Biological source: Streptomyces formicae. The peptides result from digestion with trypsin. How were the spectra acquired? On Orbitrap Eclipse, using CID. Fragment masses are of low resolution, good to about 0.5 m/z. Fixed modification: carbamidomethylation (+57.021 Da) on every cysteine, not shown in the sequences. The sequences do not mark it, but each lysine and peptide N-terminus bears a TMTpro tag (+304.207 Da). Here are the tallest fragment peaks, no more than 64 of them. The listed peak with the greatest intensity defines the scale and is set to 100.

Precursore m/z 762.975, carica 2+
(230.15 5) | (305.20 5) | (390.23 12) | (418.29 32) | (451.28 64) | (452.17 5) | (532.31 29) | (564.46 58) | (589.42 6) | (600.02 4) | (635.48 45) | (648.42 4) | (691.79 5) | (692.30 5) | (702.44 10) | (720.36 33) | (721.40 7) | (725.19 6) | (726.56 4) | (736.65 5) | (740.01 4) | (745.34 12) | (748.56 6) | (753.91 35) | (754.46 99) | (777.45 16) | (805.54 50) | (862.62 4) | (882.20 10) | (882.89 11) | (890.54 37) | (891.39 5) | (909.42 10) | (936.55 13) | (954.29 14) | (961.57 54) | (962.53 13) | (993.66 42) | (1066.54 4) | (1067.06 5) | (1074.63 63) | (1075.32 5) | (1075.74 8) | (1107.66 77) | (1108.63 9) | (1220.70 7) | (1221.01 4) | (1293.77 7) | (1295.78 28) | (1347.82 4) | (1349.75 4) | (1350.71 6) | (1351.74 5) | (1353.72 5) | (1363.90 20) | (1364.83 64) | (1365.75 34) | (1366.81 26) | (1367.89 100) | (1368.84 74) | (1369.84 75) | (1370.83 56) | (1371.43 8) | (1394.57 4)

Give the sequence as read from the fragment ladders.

The precursor has m/z 762.975 and charge 2+, which gives a neutral mass of 1523.935 Da.

y series, C-terminal end first, starting from the mass of water plus a proton (19.018):
y1 451.28: +432.26 = K(+304.21)
y2 564.46: +113.18 = L/I
y3 635.48: +71.02 = A
y4 748.56: +113.08 = L/I
y5 805.54: +56.98 = G
y6 936.55: +131.01 = M
y7 993.66: +57.11 = G
y8 1107.66: +114.00 = N
From the final y ion to the full peptide (MH+): 417.28 = L/I with the terminal +304.21

Starting from a proton (1.007), the b series reads from the N-terminus:
b1 418.29: +417.28 = L/I with the terminal +304.21
b2 532.31: +114.02 = N
b3 589.42: +57.11 = G
b4 720.36: +130.94 = M
b5 777.45: +57.09 = G
b6 890.54: +113.09 = L/I
b7 961.57: +71.03 = A
b8 1074.63: +113.06 = L/I
The last b ion falls 432.30 short of MH+ minus water, which corresponds to K(+304.21)

The assignment is LNGMGLALK, and calculation gives its mass as 1523.935 Da. These steps cannot tell L from I.

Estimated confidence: near certain, 99%
Assignments: 451.28 = y1; 564.46 = y2; 635.48 = y3; 748.56 = y4; 805.54 = y5; 936.55 = y6; 993.66 = y7; 1107.66 = y8; 418.29 = b1; 532.31 = b2; 589.42 = b3; 720.36 = b4; 777.45 = b5; 890.54 = b6; 961.57 = b7; 1074.63 = b8; 702.44 = b4-H2O; 390.23 = a1; 862.62 = a6; 754.46 = parent-H2O 2+; 452.17 = y1 isotope; 721.40 = b4 isotope; 891.39 = b6 isotope; 962.53 = b7 isotope; 1108.63 = y8 isotope